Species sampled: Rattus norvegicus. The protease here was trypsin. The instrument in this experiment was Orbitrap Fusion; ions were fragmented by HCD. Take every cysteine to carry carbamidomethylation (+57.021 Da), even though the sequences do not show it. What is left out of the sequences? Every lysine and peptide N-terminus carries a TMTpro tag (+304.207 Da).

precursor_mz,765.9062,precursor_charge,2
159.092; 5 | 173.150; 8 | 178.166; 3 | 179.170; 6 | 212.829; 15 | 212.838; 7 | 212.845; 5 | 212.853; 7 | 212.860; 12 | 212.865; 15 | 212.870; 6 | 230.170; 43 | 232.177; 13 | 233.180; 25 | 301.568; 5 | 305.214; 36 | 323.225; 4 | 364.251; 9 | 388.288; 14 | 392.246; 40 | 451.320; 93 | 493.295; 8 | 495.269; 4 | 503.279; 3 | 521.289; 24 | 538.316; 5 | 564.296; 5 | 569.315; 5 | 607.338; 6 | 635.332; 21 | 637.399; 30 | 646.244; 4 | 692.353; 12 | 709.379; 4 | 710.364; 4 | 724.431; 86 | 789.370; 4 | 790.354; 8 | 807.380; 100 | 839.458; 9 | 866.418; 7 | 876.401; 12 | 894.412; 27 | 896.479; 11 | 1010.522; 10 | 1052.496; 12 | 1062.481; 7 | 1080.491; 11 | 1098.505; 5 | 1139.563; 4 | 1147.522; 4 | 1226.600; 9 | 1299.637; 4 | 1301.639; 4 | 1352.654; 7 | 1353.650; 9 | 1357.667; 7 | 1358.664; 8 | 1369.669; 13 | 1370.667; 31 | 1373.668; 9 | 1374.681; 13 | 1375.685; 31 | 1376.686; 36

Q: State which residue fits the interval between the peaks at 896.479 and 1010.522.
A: The observed gap, 114.043, agrees with the residue mass of asparagine (N), 114.043.

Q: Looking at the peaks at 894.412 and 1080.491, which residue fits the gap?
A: The residue matching the gap of 186.079 is tryptophan (W), residue mass 186.079.

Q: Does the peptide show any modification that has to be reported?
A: No, none to report.

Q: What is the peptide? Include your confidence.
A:
1) SENGDSWK: very high

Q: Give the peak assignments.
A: {"W immonium": 159.092, "intact tag": 305.214, "a1+": 364.251, "b1+": 392.246, "y1+": 451.320, "a2+": 493.295, "b2-H2O+": 503.279, "b2+": 521.289, "a3+": 607.338, "b3+": 635.332, "y2+": 637.399, "b4+": 692.353, "y3+": 724.431, "b5-H2O+": 789.370, "b5-NH3+": 790.354, "b5+": 807.380, "y4+": 839.458, "a6+": 866.418, "b6-H2O+": 876.401, "b6+": 894.412, "y5+": 896.479, "y6+": 1010.522, "a7+": 1052.496, "b7-H2O+": 1062.481, "b7+": 1080.491, "y7+": 1139.563}

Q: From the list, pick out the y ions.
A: y1, y2, y3, y4, y5, y6 and y7.